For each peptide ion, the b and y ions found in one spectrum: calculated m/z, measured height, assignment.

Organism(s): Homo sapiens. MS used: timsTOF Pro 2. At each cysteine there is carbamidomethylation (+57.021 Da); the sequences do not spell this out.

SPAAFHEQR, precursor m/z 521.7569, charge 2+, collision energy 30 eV
256.1292 79 b3
303.1775 34 y2
327.1663 43 b4
432.2201 66 y3
474.2347 16 b5
569.2791 16 y4
716.3475 100 y5
740.3362 63 b7
787.3846 63 y6
858.4217 66 y7
868.3948 55 b8
955.4744 36 y8

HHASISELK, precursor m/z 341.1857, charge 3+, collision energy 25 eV
275.1251 100 b2
346.1622 85 b3
389.2395 67 y3
433.1942 39 b4
476.2715 29 y4
546.2783 16 b5

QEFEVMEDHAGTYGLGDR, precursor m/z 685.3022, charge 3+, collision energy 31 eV
258.1085 26 b2
347.1674 53 y3
405.1768 72 b3
517.2729 12 y5
523.7543 32 y10 2+
534.2195 31 b4
573.2321 69 b9 2+
581.2678 70 y11 2+
608.7506 56 b10 2+
633.2878 14 b5
637.2614 37 b11 2+
645.7891 84 y12 2+
680.3362 33 y6
687.7852 67 b12 2+
711.3093 63 y13 2+
760.8436 100 y14 2+
781.3839 28 y7
825.3649 64 y15 2+
838.4053 47 y8
893.3710 62 b7
898.8990 44 y16 2+
909.4424 14 y9
963.4203 65 y17 2+

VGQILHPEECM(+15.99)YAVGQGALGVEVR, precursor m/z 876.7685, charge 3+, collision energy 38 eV
285.1557 38 b3
400.7349 100 y8 2+
403.2299 48 y3
464.7642 92 y9 2+
493.2749 41 y10 2+
559.3198 51 y5
648.3828 21 b6
655.7970 51 b11 2+
659.8593 66 y13 2+
672.4039 69 y6
737.3287 98 b12 2+
772.8472 16 b13 2+
800.4625 82 y8
822.3815 18 b14 2+
877.9136 87 y16 2+
985.5425 38 y10
1084.6110 38 y11
1163.5514 33 b10

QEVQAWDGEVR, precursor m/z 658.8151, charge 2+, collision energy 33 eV
258.1085 30 b2
274.1874 12 y2
357.1768 52 b3
403.2299 3 y3
460.2514 57 y4
485.2354 20 b4
556.2726 25 b5
575.2784 52 y5
742.3519 5 b6
761.3577 100 y6
832.3948 95 y7
857.3788 1 b7
960.4534 37 y8
1059.5217 18 y9
1188.5643 1 y10

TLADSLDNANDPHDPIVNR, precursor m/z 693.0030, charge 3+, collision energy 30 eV
215.1390 64 b2
388.2303 46 y3
401.2031 14 b4
474.2565 79 y8 2+
488.2351 33 b5
598.3671 14 y5
601.3192 15 b6
681.3315 15 y12 2+
738.8449 37 y13 2+
795.3870 51 y14 2+
830.3890 28 b8
896.4164 100 y16 2+
931.9350 14 y17 2+
1130.4960 12 b11

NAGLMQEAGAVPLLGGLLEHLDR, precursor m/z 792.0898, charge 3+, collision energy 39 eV
243.1088 31 b3
290.1459 18 y2
356.1928 14 b4
487.2333 22 b5
505.2749 55 y9 2+
540.2889 24 y4
561.8170 61 y10 2+
615.2919 7 b6
618.3589 19 y11 2+
666.8853 100 y12 2+
669.3315 27 y5
716.4196 8 y13 2+
744.3345 18 b7
780.4489 23 y15 2+
782.4155 8 y6
815.9674 20 y16 2+
880.4887 16 y17 2+
895.4996 21 y7
943.4302 14 b10
952.5211 7 y8
1009.5425 43 y9
1010.0382 15 y19 2+
1042.4987 7 b11
1122.6266 16 y10
1235.7107 7 y11
1332.7634 26 y12
1365.7195 7 b14

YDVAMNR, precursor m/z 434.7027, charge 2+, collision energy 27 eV
279.0975 29 b2
289.1619 19 y2
378.1660 22 b3
420.2024 60 y3
449.2031 18 b4
491.2395 100 y4
590.3079 64 y5
705.3348 53 y6

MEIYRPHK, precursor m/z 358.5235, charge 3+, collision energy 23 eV
261.0904 80 b2
269.1664 100 y4 2+
284.1717 28 y2
381.2245 68 y3
407.2401 52 y6 2+
471.7614 73 y7 2+
537.3256 48 y4
700.3889 25 y5

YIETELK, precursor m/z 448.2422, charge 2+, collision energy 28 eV
260.1969 38 y2
277.1547 26 b2
389.2395 22 y3
490.2871 51 y4
507.2449 6 b4
619.3297 100 y5
732.4138 79 y6

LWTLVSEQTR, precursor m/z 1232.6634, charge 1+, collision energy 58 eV
300.1707 100 b2
401.2183 62 b3
404.2252 57 y3
514.3024 27 b4
533.2678 31 y4
613.3708 40 b5
829.4454 29 b7
832.4523 37 y7
933.5000 29 y8
957.5040 15 b8
1058.5516 27 b9